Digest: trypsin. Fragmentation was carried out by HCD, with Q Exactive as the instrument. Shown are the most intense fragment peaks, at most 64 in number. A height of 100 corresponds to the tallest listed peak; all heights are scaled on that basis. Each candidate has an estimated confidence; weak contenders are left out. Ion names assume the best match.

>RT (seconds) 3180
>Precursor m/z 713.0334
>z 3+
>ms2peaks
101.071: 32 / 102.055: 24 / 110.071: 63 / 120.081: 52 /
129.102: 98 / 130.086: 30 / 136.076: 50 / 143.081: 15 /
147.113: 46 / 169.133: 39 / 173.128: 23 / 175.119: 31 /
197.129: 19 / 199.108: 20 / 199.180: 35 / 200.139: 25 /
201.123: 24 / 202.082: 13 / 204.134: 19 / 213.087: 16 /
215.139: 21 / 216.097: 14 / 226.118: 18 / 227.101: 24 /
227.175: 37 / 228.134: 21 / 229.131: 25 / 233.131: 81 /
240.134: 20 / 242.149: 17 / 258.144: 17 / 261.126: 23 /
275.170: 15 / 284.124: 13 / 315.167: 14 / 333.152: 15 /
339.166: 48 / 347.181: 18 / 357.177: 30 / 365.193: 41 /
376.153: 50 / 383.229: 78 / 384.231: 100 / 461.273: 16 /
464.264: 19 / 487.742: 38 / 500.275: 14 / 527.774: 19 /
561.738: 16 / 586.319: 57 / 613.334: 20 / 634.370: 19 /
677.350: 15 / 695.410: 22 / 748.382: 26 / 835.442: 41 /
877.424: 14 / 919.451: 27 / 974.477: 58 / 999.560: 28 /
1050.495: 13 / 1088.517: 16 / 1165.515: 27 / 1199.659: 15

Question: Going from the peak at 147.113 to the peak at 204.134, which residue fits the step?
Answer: Subtraction gives 57.021, which matches the residue mass of glycine (G) (57.021).

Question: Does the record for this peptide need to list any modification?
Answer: The answer is no.

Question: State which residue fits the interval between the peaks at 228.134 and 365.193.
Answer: The two peaks differ by 137.059; this matches histidine (H), residue mass 137.059.

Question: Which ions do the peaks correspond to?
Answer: y1+ (147.113) | y2+ (204.134) | y4+ (461.273) | y6+ (677.350) | y7+ (748.382) | y8+ (877.424) | y9+ (974.477) | y9++ (487.742) | y10+ (1088.517) | b2+ (228.134) | b3+ (365.193) | b4+ (464.264) | b6+ (634.370) | b8+ (835.442) | y1-H2O+ (129.102) | y1-NH3+ (130.086) | y3-H2O+ (315.167) | b3-H2O+ (347.181) | a2+ (200.139) | internal GIS-H2O (240.134) | internal GIS (258.144) | imm(E) (102.055) | imm(H) (110.071)

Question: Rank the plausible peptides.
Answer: NLHVGISNLTNPEATDKEGK
How sure: 99%